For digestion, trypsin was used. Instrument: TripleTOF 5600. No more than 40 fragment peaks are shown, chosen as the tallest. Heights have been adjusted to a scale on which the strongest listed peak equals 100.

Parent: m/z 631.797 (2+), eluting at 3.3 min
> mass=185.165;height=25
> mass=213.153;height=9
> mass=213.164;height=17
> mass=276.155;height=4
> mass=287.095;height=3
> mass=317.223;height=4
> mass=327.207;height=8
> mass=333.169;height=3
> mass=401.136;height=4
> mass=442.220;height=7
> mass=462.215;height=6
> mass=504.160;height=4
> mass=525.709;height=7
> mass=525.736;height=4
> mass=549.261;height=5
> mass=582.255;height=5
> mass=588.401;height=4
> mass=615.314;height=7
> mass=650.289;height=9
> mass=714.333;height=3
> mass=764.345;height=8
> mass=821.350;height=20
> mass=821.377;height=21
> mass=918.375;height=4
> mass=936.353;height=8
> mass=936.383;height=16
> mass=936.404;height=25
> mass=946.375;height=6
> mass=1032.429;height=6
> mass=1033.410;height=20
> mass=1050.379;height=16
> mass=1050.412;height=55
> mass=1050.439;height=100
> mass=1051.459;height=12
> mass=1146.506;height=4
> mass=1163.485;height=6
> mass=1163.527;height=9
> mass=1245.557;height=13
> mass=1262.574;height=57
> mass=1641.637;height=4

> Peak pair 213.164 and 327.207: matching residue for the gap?
The gap is 114.043, which matches asparagine (N), residue mass 114.043.

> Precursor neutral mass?
1261.579 Da, found by subtracting 1.00728 from the m/z and multiplying the difference by 2.

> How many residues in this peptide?
Length: 12 residues.

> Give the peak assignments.
276.155 is y2 +EK; 462.215 is y4 +EG; 549.261 is y5 +S; 650.289 is y6 +T; 764.345 is y7 +N; 821.377 is y8 +G; 936.383 is y9 +D; 1050.439 is y10 +N; 1163.527 is y11 +I; 582.255 is y11 2+; 213.164 is b2 +VI; 327.207 is b3 +N; 714.333 is b7; 918.375 is y9-H2O; 1032.429 is y10-H2O; 1033.410 is y10-NH3; 1146.506 is y11-NH3; 185.165 is a2

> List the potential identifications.
VINDGNTSEGEK
Assignment confidence: confident

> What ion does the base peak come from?
Assignment for m/z 1050.439: y10, i.e. the last 10 residues (NDGNTSEGEK), charge 1+.